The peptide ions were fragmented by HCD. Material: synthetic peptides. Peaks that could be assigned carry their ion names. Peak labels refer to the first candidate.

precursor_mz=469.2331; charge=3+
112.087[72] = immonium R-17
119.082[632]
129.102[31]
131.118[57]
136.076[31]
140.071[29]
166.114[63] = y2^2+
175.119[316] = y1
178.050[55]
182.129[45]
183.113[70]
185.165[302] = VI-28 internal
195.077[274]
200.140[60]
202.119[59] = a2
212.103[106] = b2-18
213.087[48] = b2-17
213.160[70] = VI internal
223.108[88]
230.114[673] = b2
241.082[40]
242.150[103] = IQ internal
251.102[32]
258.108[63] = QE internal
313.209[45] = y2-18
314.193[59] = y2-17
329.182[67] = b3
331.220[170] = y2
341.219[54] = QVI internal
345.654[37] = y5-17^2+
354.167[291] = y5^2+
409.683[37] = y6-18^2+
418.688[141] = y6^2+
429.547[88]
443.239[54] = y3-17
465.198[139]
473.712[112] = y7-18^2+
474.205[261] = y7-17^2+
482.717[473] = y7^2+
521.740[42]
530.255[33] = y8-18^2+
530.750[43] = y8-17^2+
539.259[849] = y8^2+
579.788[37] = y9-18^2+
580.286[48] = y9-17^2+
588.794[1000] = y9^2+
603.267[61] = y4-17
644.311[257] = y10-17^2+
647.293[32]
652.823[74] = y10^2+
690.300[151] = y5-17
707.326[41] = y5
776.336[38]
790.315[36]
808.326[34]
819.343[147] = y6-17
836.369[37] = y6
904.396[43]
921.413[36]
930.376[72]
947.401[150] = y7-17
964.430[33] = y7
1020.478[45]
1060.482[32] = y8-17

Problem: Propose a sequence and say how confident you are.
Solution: TQVIQESC[+57.0215]ERR
How sure: 0.99

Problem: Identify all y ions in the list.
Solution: y1, y2, y5, y6, y7, y8, y9 and y10.

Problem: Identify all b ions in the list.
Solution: b2 and b3.

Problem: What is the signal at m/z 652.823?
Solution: At m/z 652.823 the ion is y10^2+, which denotes the last 10 residues (QVIQESCERR), charge 2+.

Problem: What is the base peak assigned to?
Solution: That's y9^2+ at m/z 588.794, in other words the last 9 residues (VIQESCERR), charge 2+.